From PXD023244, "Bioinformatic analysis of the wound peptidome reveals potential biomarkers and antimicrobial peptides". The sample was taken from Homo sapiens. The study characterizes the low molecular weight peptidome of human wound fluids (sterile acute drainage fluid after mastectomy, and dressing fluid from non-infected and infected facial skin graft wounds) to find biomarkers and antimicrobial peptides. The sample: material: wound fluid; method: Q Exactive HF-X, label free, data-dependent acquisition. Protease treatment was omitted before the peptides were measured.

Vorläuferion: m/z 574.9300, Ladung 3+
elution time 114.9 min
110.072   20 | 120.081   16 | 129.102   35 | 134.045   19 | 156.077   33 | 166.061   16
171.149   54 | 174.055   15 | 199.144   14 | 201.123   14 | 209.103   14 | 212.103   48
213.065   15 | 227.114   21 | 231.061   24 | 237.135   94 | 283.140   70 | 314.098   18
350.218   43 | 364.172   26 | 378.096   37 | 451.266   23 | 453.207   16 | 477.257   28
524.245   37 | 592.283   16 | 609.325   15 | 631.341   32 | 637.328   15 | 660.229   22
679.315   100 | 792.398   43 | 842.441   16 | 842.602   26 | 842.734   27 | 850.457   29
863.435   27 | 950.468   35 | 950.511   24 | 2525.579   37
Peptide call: DDM(ox)PNALSALSDLHAH (confidence 99%)
Elemental formula: C71H111N21O27S; Monoisotopic mass: 1721.7679 Da; Error: +0.2 ppm; Matched intensity: 45%; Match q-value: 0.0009; Species: Homo sapiens; Neutral mass: 1721.768 Da
Identified fragments: imm H (110.07); y1 (156.08); y2-H2O (209.10); y2 (227.11); b2 (231.06); int. PNA (283.14); b3-CH4SO (314.10); y3 (364.17); b3 (378.10); int. SDLH (453.21); y4 (477.26); y5 (592.28); b6 (660.23); y6 (679.32); y7 (792.40); y8 (863.44); y9 (950.47)